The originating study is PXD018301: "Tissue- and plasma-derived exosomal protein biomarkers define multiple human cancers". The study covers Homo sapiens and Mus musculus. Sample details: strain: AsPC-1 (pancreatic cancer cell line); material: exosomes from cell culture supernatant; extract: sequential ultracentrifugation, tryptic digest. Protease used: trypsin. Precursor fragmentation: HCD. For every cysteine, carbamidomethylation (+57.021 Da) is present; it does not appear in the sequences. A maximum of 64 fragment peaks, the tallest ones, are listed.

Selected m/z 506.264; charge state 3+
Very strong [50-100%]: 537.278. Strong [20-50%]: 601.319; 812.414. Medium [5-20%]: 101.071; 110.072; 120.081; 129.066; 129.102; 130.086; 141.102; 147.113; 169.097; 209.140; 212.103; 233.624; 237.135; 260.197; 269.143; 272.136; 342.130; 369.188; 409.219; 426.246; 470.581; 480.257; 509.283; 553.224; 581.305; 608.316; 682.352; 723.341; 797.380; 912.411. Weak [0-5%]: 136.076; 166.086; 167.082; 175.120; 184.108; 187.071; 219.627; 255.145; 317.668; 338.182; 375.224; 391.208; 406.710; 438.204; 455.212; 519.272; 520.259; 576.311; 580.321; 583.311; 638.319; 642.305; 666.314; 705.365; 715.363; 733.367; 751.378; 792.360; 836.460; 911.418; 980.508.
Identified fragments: 147.113 is y(1)+; 260.197 is y(2)+; 375.224 is y(3)+; 601.319 is y(5)+; 715.363 is y(6)+; 812.414 is y(7)+; 406.710 is y(7)++; 980.508 is y(9)+; 237.135 is b(2)+; 338.182 is b(3)+; 409.219 is b(4)+; 537.278 is b(5)+; 269.143 is b(5)++; 317.668 is b(6)++; 705.365 is b(7)+; 129.102 is y(1)-H2O+; 130.086 is y(1)-NH3+; 583.311 is y(5)-H2O+; 581.305 is y(11)-H2O++; 391.208 is b(4)-H2O+; 519.272 is b(5)-H2O+; 209.140 is a(2)+; 509.283 is a(5)+; 141.102 is internal PA-CO; 169.097 is internal PA; 184.108 is internal PN-CO; 212.103 is internal PN; 342.130 is internal PED; 455.212 is internal PEDL; 553.224 is internal PNPED; 666.314 is internal PNPEDL; 101.071 is Q immonium; 110.072 is H immonium
Match: HVTAQPAPNPEDLK
Confidence: 0.99
Modifications: none | Chemical formula: C66H105N19O22 | Calculated monoisotopic mass: 1515.7682 Da | Cleavages seen: 11 of 13 | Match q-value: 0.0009 | Taxon: Bos taurus | Observed mass: 1515.770 Da | Order not fixed by the main ion series: H1-V2, P10-E11